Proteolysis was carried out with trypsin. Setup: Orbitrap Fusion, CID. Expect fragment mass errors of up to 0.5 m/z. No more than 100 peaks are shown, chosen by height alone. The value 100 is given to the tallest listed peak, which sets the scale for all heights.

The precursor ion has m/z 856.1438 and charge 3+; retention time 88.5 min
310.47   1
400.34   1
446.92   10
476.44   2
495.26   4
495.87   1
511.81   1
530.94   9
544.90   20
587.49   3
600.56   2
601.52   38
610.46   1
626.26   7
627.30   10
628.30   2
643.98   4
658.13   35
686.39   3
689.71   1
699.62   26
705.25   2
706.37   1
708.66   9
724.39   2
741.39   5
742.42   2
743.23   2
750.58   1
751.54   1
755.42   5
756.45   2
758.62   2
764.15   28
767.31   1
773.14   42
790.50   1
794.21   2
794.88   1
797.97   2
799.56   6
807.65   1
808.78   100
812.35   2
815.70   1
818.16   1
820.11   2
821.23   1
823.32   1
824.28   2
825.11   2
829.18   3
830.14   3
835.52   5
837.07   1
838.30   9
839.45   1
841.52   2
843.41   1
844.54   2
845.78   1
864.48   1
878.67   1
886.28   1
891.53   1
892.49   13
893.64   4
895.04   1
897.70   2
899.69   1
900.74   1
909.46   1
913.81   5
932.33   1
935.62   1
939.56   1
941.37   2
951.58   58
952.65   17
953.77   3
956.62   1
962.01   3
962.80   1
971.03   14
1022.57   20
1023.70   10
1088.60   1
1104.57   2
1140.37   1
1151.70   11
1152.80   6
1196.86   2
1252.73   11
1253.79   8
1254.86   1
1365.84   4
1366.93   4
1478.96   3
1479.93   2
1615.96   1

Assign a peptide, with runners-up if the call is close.
(tmt)-VAPEEHPVLLTEAPLNPK(ac)ANR
Match probability: 0.99

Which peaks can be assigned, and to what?
741.39 y6 | 951.58 y8 | 476.44 y8(2+) | 1022.57 y9 | 1151.70 y10 | 1252.73 y11 | 1365.84 y12 | 1478.96 y13 | 838.30 y15(2+) | 626.26 b4 | 755.42 b5 | 892.49 b6 | 446.92 b6(2+) | 495.26 b7(2+) | 544.90 b8(2+) | 601.52 b9(2+) | 658.13 b10(2+) | 708.66 b11(2+) | 773.14 b12(2+) | 808.78 b13(2+) | 913.81 b15(2+) | 724.39 y6-NH3 | 829.18 y15-H2O(2+) | 897.70 y16-H2O(2+) | 699.62 b11-H2O(2+) | 764.15 b12-H2O(2+) | 799.56 b13-H2O(2+) | 627.30 y5 or y11(2+) | 971.03 y17(2+) or b16(2+) | 742.42 y6 iso1 | 756.45 b5 iso1 | 893.64 b6 iso1 | 952.65 y8 iso1 | 1023.70 y9 iso1 | 1152.80 y10 iso1 | 1253.79 y11 iso1 | 1366.93 y12 iso1 | 1479.93 y13 iso1

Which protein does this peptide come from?
Actin, cytoplasmic 2 (ACTG1, P63261), residues 96 to 116 (shared; other genes: 1).

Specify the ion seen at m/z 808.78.
At m/z 808.78: b13(2+), corresponding to the first 13 residues (VAPEEHPVLLTEA), charge 2+.